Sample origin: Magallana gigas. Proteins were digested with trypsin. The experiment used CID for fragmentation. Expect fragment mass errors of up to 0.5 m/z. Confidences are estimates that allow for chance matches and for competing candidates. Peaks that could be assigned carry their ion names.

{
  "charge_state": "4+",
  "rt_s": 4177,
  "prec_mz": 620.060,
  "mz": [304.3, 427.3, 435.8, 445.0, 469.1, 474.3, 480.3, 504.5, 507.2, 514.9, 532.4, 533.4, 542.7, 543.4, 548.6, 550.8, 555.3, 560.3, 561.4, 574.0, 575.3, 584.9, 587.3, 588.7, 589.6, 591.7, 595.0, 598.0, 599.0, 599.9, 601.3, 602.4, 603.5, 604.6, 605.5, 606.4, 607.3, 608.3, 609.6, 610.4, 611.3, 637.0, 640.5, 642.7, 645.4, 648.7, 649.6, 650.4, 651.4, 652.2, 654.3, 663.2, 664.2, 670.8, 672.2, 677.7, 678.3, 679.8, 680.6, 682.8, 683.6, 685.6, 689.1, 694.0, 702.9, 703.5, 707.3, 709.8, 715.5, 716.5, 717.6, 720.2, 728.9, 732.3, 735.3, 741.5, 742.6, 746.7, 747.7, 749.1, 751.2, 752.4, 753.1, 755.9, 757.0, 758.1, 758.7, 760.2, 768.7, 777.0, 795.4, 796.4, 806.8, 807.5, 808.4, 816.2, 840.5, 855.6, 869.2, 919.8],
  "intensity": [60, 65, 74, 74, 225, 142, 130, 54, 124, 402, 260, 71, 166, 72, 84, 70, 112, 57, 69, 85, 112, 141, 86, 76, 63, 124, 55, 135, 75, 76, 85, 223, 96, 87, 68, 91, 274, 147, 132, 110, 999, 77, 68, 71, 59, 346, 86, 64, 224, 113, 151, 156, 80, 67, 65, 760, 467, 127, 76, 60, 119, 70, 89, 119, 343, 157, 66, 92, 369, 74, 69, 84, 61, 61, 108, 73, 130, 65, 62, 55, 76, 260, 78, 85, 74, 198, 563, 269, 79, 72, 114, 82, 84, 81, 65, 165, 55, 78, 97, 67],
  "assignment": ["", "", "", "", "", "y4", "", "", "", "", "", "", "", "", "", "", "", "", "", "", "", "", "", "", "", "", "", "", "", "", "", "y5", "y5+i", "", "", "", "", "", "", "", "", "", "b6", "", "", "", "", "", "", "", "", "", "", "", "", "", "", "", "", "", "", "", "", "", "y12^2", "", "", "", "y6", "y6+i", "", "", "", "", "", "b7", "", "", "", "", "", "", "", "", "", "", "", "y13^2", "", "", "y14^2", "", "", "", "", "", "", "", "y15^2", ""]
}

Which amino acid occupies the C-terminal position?
R, arginine.

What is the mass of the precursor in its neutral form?
From (m/z − 1.00728) × 4 we get 2476.211 Da.

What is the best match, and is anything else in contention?
QGMLPLTFANPADYDKIQPSDR
Probability: 99%

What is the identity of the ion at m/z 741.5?
m/z 741.5 is b7: the first 7 residues (QGMLPLT), charge 1+.

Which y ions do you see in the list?
y4, y5, y6, y12, y13, y14 and y15.

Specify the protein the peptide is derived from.
Aconitate hydratase, mitochondrial (CGI_10020381, K1QMY1), residues 703 to 724 (not unique: other genes encoding it, 7).